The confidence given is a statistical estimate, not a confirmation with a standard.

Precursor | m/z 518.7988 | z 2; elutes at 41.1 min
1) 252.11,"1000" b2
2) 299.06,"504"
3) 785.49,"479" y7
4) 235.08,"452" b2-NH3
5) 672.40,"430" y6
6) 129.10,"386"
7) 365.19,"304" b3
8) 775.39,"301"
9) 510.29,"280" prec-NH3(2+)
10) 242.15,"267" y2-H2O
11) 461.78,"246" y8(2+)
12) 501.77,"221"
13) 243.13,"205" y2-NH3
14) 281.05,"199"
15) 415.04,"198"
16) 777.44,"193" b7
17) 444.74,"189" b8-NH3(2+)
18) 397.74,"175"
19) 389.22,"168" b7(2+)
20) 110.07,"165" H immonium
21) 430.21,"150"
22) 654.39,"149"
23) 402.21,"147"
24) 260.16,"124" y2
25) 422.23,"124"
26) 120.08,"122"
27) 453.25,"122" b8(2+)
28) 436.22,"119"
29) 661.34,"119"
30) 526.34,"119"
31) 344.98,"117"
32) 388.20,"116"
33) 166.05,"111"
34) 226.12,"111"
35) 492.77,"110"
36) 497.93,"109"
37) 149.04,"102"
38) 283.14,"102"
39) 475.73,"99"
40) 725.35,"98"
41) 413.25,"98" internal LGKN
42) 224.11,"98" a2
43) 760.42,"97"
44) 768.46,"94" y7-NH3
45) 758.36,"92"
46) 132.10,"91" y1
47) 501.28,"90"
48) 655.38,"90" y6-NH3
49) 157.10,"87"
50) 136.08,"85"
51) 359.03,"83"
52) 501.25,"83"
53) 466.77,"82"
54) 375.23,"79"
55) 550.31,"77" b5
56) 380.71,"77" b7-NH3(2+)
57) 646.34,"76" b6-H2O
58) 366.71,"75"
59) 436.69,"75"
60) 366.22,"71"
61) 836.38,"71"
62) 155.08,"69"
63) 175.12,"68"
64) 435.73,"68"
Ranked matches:
#1 NHLGKNLQL	0.99
Modified residues: none; Elemental formula: C45H77N15O13; Precursor error: +0.5 ppm; Protein match: Eukaryotic translation initiation factor 3 subunit H (EIF3H, O15372); Measured neutral mass: 1035.583 Da; Order taken from the database: G4-K5, N6-L7

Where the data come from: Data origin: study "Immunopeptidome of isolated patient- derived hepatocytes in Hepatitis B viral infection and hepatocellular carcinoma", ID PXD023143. The sample material stems from Homo sapiens. Sample details: extract: HLA-I bound peptides (immunoprecipitation). Note that the peptides were measured with no protease digestion. Acquisition: HCD on Orbitrap Fusion Lumos.